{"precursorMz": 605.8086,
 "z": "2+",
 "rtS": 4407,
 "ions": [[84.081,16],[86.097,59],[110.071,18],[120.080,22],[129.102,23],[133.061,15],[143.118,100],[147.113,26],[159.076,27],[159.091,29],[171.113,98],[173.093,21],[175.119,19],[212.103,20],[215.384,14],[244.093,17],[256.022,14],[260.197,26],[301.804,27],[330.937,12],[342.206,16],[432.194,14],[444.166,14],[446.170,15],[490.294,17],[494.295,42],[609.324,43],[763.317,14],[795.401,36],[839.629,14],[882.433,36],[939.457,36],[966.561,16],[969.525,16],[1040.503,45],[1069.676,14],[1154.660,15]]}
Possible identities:
#1 VATGSWDSFLK: 0.99
Modifications: none; Monoisotopic mass: 1209.6030 Da; Error: -0.3 ppm; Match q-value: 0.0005; Cleavage: one end was not made by the enzyme
Peaks accounted for:
imm(K-NH3): 84.08
imm(L/I): 86.10
imm(F): 120.08
y1-H2O+: 129.10
a2+: 143.12
y1+: 147.11
int. TG: 159.08
imm(W): 159.09
b2+: 171.11
int. AT: 173.09
y2+: 260.20
y4+: 494.30
y5+: 609.32
y6+: 795.40
y7+: 882.43
y8+: 939.46
y9+: 1040.50

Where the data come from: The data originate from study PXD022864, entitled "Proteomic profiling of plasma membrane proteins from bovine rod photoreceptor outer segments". Species in the dataset: Bos taurus and Mus musculus. Sample details: material: retina serial section; section number: 1. Proteolytic enzyme: trypsin. Spectra from Q Exactive HF, fragmentation method HCD.